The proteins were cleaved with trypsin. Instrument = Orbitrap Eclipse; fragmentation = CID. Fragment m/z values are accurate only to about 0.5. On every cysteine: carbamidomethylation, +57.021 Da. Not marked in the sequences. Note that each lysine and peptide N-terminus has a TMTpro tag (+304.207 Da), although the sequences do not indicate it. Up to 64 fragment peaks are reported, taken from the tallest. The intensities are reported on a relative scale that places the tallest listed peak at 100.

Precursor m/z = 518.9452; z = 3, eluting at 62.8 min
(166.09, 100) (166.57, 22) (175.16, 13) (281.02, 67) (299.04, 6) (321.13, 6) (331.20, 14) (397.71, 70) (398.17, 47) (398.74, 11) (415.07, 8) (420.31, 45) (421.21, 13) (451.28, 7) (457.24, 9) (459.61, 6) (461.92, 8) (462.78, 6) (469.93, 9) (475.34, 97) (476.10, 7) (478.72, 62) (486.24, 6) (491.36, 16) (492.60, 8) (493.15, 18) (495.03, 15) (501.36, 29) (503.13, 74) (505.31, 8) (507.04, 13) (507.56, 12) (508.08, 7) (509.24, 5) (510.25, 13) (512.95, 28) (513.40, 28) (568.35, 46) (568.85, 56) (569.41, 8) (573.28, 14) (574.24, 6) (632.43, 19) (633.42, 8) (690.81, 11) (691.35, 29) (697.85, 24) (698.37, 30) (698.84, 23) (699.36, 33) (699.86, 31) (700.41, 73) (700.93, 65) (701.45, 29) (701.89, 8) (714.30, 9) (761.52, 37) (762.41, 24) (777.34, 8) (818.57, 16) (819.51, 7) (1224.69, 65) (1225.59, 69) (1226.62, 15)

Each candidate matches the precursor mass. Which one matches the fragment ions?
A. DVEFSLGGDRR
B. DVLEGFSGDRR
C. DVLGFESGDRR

B
Matched b and y ions per candidate: 9 for A, 13 for B and 10 for C.

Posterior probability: 99%
Explained peaks:
166.09 y2++
175.16 y1
331.20 y2
397.71 y7++
420.31 b1
421.21 b1 isotope
486.24 y4-NH3
491.36 a2
501.36 b2-H2O
503.13 y4
513.40 parent-H2O+++
568.35 y10++
632.43 b3
633.42 b3 isotope
691.35 b10++
761.52 b4
777.34 y7-NH3
818.57 b5
819.51 b5 isotope
1224.69 b9